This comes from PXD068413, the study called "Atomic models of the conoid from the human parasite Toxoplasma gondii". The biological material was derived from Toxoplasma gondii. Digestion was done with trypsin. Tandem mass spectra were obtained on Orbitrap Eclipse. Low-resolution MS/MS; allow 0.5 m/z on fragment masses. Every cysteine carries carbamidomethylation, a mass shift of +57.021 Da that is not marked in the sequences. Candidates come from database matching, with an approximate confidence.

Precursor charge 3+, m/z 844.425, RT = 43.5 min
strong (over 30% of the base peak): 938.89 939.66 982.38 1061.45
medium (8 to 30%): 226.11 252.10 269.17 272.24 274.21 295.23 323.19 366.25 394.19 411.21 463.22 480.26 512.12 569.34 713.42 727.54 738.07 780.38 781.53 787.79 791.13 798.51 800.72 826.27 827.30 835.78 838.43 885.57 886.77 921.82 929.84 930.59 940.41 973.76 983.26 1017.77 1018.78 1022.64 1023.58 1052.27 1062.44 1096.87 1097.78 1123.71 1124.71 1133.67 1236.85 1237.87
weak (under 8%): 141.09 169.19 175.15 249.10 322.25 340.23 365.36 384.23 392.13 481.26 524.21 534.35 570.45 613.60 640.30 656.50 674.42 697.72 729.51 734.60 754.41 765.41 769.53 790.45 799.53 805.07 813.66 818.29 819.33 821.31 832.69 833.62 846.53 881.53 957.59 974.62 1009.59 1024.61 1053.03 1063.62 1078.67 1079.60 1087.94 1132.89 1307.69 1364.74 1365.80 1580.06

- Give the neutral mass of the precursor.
  Multiplying (m/z − 1.00728) by 3 gives a neutral mass of 2530.253 Da.

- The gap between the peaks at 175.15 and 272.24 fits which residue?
  The gap is 97.09, which matches proline (P), residue mass 97.05.

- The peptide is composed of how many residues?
  26 amino acid residues.

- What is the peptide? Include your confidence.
  NGPAASASPQASQQLTHSAGTPSLPR - 99%

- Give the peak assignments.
    175.15 y1+
  272.24 y2+
  727.54 y7+
  798.51 y8+
  885.57 y9+
  1022.64 y10+
  512.12 y10++
  1123.71 y11+
  1236.85 y12+
  1364.74 y13+
  790.45 y15++
  826.27 y16++
  938.89 y18++
  1017.77 y20++
  1061.45 y21++
  1096.87 y22++
  787.79 y24+++
  269.17 b3+
  340.23 b4+
  411.21 b5+
  656.50 b8+
  881.53 b10+
  738.07 y14-H2O++
  1052.27 y21-H2O++
  252.10 b3-NH3+
  322.25 b4-H2O+
  323.19 b4-NH3+
  394.19 b5-NH3+
  480.26 b6-H2O+
  569.34 b7+ or y5+
  982.38 y19++ or b21++
  799.53 y8+ M+1
  886.77 y9+ M+1
  1023.58 y10+ M+1
  1124.71 y11+ M+1
  1365.80 y13+ M+1

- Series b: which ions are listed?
  b3, b4, b5, b8 and b10.

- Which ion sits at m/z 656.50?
  The annotation at m/z 656.50 is b8+, which stands for the first 8 residues (NGPAASAS), charge 1+.

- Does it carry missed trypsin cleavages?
  Zero missed sites.

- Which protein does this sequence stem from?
  AAA family protein (TGME49_211690, S8GHS9), residues 217 to 242.